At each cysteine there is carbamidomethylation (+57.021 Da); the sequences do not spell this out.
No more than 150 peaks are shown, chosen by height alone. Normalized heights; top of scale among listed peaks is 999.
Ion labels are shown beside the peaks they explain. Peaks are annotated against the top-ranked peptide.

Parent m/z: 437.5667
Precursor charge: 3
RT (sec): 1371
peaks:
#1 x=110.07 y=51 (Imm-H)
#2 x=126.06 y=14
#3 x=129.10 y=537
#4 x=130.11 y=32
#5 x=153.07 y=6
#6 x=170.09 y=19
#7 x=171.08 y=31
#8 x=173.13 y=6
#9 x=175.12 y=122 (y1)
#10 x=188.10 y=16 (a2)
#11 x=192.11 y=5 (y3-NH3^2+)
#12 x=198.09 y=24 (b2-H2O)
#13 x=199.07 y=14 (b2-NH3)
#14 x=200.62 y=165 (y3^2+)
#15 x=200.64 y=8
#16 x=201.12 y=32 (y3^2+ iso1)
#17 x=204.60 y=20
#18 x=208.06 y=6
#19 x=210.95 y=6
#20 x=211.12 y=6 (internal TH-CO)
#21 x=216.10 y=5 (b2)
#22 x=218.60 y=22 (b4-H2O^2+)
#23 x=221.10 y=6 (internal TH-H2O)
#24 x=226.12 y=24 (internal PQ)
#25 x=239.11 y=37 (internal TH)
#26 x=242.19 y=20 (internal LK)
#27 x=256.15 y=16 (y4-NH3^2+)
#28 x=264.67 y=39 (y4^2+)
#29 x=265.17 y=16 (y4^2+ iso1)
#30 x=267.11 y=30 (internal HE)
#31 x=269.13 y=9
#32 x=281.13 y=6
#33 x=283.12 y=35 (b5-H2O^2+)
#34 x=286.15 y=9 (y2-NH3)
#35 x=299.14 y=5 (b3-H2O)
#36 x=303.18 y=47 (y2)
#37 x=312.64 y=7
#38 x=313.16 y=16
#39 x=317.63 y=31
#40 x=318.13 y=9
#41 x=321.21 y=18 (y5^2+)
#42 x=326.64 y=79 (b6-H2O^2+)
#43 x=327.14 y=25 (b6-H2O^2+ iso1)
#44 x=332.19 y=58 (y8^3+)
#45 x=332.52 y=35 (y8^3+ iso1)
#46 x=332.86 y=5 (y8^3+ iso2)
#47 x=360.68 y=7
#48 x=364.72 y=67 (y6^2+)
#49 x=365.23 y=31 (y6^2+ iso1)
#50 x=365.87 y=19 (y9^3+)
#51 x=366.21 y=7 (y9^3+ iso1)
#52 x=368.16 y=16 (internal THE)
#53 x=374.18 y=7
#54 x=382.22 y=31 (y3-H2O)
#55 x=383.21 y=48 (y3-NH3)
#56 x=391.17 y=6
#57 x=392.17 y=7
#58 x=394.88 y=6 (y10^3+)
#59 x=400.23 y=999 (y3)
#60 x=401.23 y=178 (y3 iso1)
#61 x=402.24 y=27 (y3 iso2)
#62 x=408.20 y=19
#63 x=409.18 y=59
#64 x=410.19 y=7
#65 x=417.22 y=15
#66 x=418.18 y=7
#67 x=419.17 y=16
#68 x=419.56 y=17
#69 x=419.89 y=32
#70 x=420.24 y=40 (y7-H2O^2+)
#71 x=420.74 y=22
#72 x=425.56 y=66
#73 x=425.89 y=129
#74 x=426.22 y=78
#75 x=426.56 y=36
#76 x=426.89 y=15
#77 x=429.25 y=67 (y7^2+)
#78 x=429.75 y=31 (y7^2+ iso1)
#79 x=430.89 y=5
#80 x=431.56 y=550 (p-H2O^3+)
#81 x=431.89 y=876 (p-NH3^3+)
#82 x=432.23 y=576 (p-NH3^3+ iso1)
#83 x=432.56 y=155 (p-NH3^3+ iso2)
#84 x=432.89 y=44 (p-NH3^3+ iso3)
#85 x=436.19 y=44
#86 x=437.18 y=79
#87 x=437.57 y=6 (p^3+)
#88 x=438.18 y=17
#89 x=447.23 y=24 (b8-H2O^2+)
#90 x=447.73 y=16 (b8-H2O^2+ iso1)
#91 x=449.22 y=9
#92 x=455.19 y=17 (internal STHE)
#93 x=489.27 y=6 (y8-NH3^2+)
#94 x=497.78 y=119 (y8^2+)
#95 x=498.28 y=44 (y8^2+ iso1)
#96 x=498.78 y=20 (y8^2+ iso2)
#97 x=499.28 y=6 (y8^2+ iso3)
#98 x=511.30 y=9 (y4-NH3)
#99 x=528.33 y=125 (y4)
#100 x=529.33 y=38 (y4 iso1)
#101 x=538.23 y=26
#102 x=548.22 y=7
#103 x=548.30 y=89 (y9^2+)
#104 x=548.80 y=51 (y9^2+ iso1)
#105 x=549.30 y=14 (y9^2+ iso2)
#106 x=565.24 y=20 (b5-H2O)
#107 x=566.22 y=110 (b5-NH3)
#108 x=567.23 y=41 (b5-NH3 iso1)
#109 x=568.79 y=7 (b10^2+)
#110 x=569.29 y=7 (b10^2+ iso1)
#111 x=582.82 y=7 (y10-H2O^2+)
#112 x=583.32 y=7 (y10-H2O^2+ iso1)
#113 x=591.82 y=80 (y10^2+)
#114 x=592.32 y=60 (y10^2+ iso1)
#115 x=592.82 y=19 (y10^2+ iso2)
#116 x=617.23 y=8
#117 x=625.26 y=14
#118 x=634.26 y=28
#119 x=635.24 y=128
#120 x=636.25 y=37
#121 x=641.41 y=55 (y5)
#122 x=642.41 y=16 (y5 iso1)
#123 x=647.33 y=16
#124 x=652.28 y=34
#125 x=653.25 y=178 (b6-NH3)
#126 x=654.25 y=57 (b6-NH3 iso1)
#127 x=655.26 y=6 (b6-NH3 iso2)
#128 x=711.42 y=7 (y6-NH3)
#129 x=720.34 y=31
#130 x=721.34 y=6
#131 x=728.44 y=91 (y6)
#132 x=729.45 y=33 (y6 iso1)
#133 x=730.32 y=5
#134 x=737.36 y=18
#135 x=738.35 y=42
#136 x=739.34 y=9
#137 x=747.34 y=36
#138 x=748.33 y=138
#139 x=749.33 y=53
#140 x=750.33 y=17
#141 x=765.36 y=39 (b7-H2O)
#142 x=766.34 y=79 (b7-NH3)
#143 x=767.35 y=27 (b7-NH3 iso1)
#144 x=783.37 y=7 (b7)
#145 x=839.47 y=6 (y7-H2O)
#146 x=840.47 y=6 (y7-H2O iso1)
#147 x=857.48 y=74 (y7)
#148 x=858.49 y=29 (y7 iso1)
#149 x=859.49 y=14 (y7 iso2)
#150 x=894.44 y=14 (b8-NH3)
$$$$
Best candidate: QSTHESLKPQR (confident)
Modifications: none
Chemical formula: C54H91N19O19
Mass error: +3.4 ppm
Bonds covered: 10 of 10
Protein: Interleukin-22 receptor subunit alpha-2 (IL22RA2, Q969J5)
Protein positions: 23-33
Protein's organism: Homo sapiens
Neutral mass: 1309.678 Da
Order not shown by the fragments: none

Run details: The material is from Homo sapiens. The technique used to fragment the peptides was HCD.